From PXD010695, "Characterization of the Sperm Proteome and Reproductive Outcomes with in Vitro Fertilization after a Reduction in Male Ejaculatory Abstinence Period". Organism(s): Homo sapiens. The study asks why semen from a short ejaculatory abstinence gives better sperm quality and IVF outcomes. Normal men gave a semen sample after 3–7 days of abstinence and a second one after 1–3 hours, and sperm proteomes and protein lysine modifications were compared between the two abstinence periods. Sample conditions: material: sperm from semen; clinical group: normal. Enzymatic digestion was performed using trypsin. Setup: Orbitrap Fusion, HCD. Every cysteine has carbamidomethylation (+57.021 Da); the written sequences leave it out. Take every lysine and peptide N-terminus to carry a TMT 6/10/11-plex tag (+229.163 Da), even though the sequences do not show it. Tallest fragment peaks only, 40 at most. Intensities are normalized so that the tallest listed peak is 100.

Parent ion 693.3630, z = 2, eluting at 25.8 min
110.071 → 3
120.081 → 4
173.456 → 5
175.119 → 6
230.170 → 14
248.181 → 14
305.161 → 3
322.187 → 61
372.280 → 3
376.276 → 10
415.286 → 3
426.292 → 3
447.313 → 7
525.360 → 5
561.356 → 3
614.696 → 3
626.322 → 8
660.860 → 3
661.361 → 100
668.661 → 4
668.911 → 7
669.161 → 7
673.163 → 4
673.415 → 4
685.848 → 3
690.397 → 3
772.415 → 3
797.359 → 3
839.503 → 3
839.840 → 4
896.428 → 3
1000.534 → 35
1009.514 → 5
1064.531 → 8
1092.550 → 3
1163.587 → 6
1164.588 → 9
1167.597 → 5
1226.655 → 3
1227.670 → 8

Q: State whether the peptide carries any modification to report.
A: Yes, as follows: oxidation on M1.

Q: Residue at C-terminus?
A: Arginine, R.

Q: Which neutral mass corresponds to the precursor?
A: 1384.711 Da, from (m/z − 1.00728) × 2.

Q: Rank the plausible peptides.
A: M[Oxidation]LVSCIDFR 0.99

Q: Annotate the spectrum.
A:
ion	m/z
p-CH4SO 2+	661.361
y_2	322.187
b_7-CH4SO	1000.534
cleaved tag	230.170
b_7	1064.531
y_1	175.119
y_8	1009.514
b_3-CH4SO	525.360
immonium F	120.081
b_2-CH4SO	426.292
y_2-NH3	305.161
y_6	797.359
y_7	896.428

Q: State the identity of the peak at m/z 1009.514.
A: Ion y_8 is the peak at m/z 1009.514: the last 8 residues (LVSCIDFR), charge 1+.

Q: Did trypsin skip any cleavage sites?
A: None.

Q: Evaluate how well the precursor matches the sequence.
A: Error +4.9 ppm vs. calculated m/z 693.3596.